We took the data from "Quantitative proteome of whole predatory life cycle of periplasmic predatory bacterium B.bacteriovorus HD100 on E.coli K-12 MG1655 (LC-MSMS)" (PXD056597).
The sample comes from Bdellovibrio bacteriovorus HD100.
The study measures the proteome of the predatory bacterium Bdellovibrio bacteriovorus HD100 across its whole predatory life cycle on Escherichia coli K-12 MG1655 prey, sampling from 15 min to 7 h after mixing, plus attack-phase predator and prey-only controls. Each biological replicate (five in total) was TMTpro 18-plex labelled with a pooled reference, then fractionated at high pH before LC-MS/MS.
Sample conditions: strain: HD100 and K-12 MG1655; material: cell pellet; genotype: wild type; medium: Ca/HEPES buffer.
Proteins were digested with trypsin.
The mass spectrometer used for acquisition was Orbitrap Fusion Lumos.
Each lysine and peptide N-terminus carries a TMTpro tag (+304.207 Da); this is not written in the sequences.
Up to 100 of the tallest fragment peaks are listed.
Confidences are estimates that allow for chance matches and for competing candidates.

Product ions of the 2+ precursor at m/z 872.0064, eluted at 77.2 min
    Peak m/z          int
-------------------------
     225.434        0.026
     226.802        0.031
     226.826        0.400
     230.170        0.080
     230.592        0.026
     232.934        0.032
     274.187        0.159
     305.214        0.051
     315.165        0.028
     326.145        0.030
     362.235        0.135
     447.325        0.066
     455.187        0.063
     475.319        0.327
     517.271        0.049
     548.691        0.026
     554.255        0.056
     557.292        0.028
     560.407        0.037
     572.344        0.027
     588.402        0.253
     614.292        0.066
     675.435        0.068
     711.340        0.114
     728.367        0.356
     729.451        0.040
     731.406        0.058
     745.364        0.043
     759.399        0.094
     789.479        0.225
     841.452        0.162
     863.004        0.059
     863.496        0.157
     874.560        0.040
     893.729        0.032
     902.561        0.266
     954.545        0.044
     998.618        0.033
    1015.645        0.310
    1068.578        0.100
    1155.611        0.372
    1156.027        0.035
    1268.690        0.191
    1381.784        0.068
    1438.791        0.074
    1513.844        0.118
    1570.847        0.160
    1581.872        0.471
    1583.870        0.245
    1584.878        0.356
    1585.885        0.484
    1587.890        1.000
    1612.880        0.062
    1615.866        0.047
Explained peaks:
274.187: y2 +VR
517.271: y4 +NE
728.367: y6 +PN
841.452: y7 +L
1068.578: y9 +NI
1155.611: y10 +S
1268.690: y11 +I
1381.784: y12 +L
362.235: b1 +G
475.319: b2 +L
588.402: b3 +I
675.435: b4 +S
789.479: b5 +N
902.561: b6 +I
1015.645: b7 +L
614.292: y5-NH3
711.340: y6-NH3
998.618: b7-NH3
447.325: a2
560.407: a3
863.004: parent-H2O 2+
863.496: parent-NH3 2+
315.165: int(ISN)
326.145: int(PNN)
455.187: int(PNNE)
554.255: int(PNNEV)
305.214: intact tag
Assignment: GLISNILPNNEVR - 50%; GLISNIIPNNEVR - 50%
These differ only by I and L, which have the same mass.